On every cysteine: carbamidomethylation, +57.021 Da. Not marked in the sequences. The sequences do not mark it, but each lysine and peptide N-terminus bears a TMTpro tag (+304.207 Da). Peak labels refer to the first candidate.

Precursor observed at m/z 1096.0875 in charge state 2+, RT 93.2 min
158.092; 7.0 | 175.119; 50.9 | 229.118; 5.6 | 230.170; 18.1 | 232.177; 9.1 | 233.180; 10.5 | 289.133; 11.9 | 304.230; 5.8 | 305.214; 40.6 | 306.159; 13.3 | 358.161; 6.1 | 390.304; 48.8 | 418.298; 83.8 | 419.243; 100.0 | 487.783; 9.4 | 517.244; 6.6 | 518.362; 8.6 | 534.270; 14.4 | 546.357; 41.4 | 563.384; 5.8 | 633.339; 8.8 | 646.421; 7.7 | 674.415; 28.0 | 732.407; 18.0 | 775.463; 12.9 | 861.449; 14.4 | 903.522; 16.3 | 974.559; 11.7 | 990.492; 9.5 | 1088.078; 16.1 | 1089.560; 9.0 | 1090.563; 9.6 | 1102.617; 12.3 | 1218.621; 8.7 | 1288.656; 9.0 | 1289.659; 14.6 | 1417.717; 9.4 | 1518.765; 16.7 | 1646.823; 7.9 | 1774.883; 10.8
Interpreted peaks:
419.243	y3
418.298	b1
175.119	y1
390.304	a1
546.357	b2
305.214	tag ion
674.415	b3
732.407	y6
903.522	b5
534.270	y4
861.449	y7
306.159	y2
775.463	b4
1102.617	b7
289.133	y2-NH3
974.559	b6
1090.563	y9 isotope
990.492	y8
1089.560	y9
1288.656	y11
633.339	y5
518.362	a2
646.421	a3
158.092	y1-NH3
517.244	y4-NH3
358.161	internal VEE
229.118	internal VE
Likeliest peptide: LQQTQAQVEEVVDIMR (very high, 99%)
Backbone bonds with an ion: 15 of 15
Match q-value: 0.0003
Taxon: Rattus norvegicus
Measured neutral mass: 2190.160 Da

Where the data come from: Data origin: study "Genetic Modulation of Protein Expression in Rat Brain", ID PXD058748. Sample organism: Rattus norvegicus. The peptides come from proteins digested with trypsin. MS/MS on Orbitrap Fusion, fragmentation by HCD.